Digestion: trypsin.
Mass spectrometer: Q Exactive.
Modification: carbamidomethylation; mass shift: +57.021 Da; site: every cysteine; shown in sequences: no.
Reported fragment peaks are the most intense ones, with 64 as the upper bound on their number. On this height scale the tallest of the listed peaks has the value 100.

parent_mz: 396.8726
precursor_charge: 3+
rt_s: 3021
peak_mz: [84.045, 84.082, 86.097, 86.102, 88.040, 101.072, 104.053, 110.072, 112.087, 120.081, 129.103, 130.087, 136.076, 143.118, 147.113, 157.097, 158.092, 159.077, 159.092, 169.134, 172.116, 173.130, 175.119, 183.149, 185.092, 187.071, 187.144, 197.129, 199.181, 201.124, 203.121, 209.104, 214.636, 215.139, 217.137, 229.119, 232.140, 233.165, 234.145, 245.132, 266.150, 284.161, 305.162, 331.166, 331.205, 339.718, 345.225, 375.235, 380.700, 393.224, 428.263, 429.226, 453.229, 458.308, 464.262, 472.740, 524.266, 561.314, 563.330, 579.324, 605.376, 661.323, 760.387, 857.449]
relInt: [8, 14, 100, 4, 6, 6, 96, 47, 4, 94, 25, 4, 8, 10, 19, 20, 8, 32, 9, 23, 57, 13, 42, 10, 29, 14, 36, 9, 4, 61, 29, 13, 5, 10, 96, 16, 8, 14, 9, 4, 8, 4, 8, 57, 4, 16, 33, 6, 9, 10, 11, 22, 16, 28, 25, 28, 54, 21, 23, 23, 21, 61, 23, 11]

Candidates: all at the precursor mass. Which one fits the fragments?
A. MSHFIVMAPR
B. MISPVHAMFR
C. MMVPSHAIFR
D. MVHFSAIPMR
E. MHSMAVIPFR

B, peptide MISPVHAMFR. b and y ions matched to peaks: 1 for A, 11 for B, 1 for C, 1 for D and 1 for E.

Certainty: 99%
Annotated peaks: {"175.119": "y1+", "453.229": "y3+", "524.266": "y4+", "661.323": "y5+", "331.166": "y5++", "760.387": "y6+", "380.700": "y6++", "857.449": "y7+", "429.226": "y7++", "472.740": "y8++", "245.132": "b2+", "158.092": "y1-NH3+", "305.162": "y2-NH3+", "217.137": "a2+", "157.097": "internal SP-CO", "169.134": "internal PV-CO", "173.130": "internal IS-CO", "185.092": "internal SP", "197.129": "internal PV", "201.124": "internal IS", "209.104": "internal HA", "266.150": "internal SPV-H2O", "284.161": "internal SPV", "86.097": "immonium L/I", "104.053": "immonium M", "110.072": "immonium H", "112.087": "immonium R-NH3", "120.081": "immonium F"}